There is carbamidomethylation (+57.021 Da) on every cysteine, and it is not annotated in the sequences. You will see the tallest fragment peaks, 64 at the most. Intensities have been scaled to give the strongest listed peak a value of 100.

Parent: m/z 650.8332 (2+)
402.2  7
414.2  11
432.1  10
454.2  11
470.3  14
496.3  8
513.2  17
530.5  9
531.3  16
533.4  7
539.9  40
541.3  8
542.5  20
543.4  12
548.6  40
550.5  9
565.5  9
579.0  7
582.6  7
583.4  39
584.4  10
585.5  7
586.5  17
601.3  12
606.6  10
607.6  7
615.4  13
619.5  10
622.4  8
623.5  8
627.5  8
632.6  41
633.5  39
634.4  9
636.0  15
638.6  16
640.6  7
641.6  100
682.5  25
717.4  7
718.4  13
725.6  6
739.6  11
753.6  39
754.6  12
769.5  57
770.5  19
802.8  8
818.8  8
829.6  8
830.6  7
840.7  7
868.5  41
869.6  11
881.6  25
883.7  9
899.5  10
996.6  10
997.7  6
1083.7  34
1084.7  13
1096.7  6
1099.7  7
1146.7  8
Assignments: y5 = 583.4; y6 +V = 682.5; y7 +A = 753.6; y8 +Q = 881.6; y10 +SQ = 1096.7; y11^2+ +F = 622.4; b6 = 619.5; b7 +V = 718.4; b11 = 1146.7; b4-H2O = 402.2; b5-NH3 = 531.3; b6-H2O = 601.3; b8-H2O = 829.6; precursor-H2O^2+ = 641.6; y5 isotope = 584.4; y7 isotope = 754.6
Peptide matches: {"GFSQQAVEDLAK[+8.0142]": 0.99}
Molecular formula: C50[13C]6H89N13[15N]2O20
Monoisotopic mass: 1299.6550 Da
Precursor mass error: -2.4 ppm
Protein's organism: Staphylococcus aureus
Precursor neutral mass: 1299.652 Da

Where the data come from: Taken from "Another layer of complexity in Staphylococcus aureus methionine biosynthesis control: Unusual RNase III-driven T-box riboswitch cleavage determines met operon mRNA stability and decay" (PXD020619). The sample material stems from Staphylococcus aureus subsp. aureus str. Newman. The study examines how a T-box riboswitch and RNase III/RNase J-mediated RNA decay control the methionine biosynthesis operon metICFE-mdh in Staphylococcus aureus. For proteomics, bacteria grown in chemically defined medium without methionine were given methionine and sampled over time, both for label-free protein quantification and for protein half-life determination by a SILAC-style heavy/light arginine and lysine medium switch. The protease here was trypsin. The spectra were recorded with CID fragmentation. Fragment tolerance: 0.5 m/z.